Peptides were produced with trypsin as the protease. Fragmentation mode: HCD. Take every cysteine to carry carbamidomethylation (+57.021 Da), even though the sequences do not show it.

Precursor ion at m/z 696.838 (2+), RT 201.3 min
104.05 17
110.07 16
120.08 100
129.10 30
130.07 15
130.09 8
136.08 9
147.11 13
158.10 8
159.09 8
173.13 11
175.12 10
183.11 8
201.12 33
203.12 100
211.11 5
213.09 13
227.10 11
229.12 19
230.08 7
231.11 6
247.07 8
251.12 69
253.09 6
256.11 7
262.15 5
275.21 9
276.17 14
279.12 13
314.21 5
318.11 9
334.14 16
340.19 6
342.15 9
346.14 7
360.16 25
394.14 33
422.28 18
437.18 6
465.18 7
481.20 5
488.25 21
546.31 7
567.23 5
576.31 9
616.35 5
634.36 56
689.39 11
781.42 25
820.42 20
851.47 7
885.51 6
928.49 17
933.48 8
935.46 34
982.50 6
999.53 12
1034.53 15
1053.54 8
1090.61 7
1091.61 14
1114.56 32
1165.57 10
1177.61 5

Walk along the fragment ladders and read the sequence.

Precursor m/z 696.838, charge 2+, neutral mass 1391.661 Da.

y fragments, read from the C-terminus, starting with one water and one proton (19.018):
y1 147.11: +128.09 = K
y2 275.21: +128.10 = K
y3 422.28: +147.07 = F
y5 634.36: +212.08 = a mass that would fit D + P
y6 781.42: +147.06 = F
y7 928.49: +147.07 = F
y8 999.53: +71.04 = A
y9 1114.56: +115.03 = D
Beyond the last y ion, up to the whole peptide (MH+): 278.11 = a mass that would fit D + Y, or F + M

b series, N-terminal residue first, counted from a proton (1.007):
b2 279.12: +278.11 = a mass that would fit F + M
b3 394.14: +115.02 = D
b4 465.18: +71.04 = A

From these steps alone: <gap 278.11>DAFF<gap 212.08>FKK.

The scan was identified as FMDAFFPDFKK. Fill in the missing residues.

Gap 278.11 -> FM (278.109)
Gap 212.08 -> PD (212.080)
The whole peptide comes to 1391.658 Da, against 1391.661 measured.

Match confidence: 0.99
Annotation: 120.08 (Imm-F), 251.12 (a2), 634.36 (y5), 394.14 (b3), 1114.56 (y9), 129.10 (y1-H2O), 781.42 (y6), 360.16 (FPD internal), 488.25 (PDFK internal), 422.28 (y3), 104.05 (Imm-M), 928.49 (y7), 334.14 (DAF internal), 276.17 (FK internal), 279.12 (b2), 147.11 (y1), 213.09 (PD internal), 999.53 (y8), 318.11 (MDA internal), 275.21 (y2), 130.09 (y1-NH3), 247.07 (MD internal), 465.18 (b4), 437.18 (a4), 982.50 (y8-NH3), 616.35 (y5-H2O)